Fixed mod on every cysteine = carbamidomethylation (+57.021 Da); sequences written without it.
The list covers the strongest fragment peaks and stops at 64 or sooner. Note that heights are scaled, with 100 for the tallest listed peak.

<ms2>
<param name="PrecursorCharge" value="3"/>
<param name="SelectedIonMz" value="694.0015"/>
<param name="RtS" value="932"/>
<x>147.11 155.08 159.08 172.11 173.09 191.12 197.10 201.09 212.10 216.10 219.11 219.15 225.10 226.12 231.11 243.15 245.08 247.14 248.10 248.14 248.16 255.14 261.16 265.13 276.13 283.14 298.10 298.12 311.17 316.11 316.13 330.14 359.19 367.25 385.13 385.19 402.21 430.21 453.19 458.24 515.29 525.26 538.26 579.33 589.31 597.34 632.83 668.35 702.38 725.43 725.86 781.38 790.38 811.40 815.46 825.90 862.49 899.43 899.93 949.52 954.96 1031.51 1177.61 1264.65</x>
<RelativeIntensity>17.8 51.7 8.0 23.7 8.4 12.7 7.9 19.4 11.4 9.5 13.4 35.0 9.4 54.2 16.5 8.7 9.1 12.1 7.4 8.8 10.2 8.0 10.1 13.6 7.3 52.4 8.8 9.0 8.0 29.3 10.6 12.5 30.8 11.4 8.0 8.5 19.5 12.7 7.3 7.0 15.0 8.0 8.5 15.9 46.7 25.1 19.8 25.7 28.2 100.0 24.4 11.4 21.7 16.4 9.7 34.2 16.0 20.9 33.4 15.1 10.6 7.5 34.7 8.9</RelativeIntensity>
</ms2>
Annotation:
725.43	y6
226.12	int. PQ
283.14	b3
155.08	b2
589.31	y10++
1177.61	y10
825.90	y15++
899.93	y16++ iso1
359.19	y3
316.11	int. AED
668.35	y12++
725.86	y13++
790.38	y14++
899.43	y16++
632.83	y11++
402.21	a4
201.09	int. AE
147.11	y1
862.49	y7
579.33	int. PIRPD
949.52	y8
515.29	y4
265.13	b3-H2O
219.11	int. FA
430.21	b4
191.12	int. FA-CO
367.25	int. PIR
781.38	y14-H2O++
954.96	y17-NH3++
316.13	int. SPM
225.10	int. SH
245.08	int. ED
298.12	int. SPM-H2O
1264.65	y11
298.10	int. AED-H2O
248.14	int. QF-CO
173.09	int. AE-CO
255.14	a3
159.08	int. AS
197.10	int. SH-CO
276.13	int. QF
453.19	int. PMSH
Likeliest peptide: GPQFAEDASPMSHPIRPDK (firm, 99%)
PTMs: none; Formula: C90H138N26O29S; Theoretical neutral mass: 2078.9844 Da; Explained intensity: 75%; Bonds covered: 14 of 18; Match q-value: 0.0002

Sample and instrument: Sample from Vibrio anguillarum. Proteins were digested with trypsin. Instrument: Q Exactive, HCD.